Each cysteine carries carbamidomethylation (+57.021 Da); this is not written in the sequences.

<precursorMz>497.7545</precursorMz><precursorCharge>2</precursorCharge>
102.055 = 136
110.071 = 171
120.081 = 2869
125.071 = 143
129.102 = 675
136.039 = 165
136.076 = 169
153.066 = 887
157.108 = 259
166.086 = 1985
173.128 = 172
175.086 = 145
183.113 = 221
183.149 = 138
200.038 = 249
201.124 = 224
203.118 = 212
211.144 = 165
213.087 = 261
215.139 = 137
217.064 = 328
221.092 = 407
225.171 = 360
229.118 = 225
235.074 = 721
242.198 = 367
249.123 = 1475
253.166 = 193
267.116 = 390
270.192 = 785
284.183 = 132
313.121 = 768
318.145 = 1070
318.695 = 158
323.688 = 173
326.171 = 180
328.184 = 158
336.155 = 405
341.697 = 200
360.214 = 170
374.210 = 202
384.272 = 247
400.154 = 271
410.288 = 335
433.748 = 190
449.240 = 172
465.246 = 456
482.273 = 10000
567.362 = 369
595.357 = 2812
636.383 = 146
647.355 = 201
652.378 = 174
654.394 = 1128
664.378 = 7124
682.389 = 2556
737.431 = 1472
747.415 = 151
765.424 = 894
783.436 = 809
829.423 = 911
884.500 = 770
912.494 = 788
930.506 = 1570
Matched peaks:
y1: 166.086
y2: 313.121
y3: 400.154
b2: 270.192
b4: 482.273
b5: 595.357
b6: 682.389
b6++: 341.697
b7: 829.423
y2-CH4SO: 249.123
y3-CH4SO: 336.155
y4-CH4SO: 449.240
b2-NH3: 253.166
b4-NH3: 465.246
b6-H2O: 664.378
b7-CH4SO: 765.424
a2: 242.198
a5: 567.362
a6: 654.394
int(IS-CO): 173.128
int(IS-H2O): 183.113
int(LP-CO): 183.149
int(IS): 201.124
int(LP): 211.144
int(PD): 213.087
int(SM(ox)-H2O): 217.064
int(DI): 229.118
int(SM(ox)): 235.074
int(LPD): 326.171
immonium F: 120.081
Sequence: RLPDISM(ox)F
Match probability: 99%
Precursor error: -0.9 ppm; Backbone bonds with an ion: 5 of 7; Source protein: NADH dehydrogenase [ubiquinone] 1 alpha subcomplex subunit 10, mitochondrial (nuo-4, Q21233); Protein positions: 130-137; Taxon: Caenorhabditis elegans; Measured neutral mass: 993.494 Da; Order not fixed by the main ion series: R1-L2, P3-D4

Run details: The specimen is from Caenorhabditis elegans. Sample details: strain: syp-4::ha(ie29); gfp::cosa-1(meIs8); genotype: HA-tagged SYP-4, GFP-tagged COSA-1; material: meiotic nuclei from germline; time: young adult (48 hours after L1); medium: peptone-enriched nematode growth medium with E. coli OP50; treatment: bait: anti-HA antibody (SYP-4::HA); extract: anti-HA immunoprecipitation, in-gel digestion. Enzyme: chymotrypsin.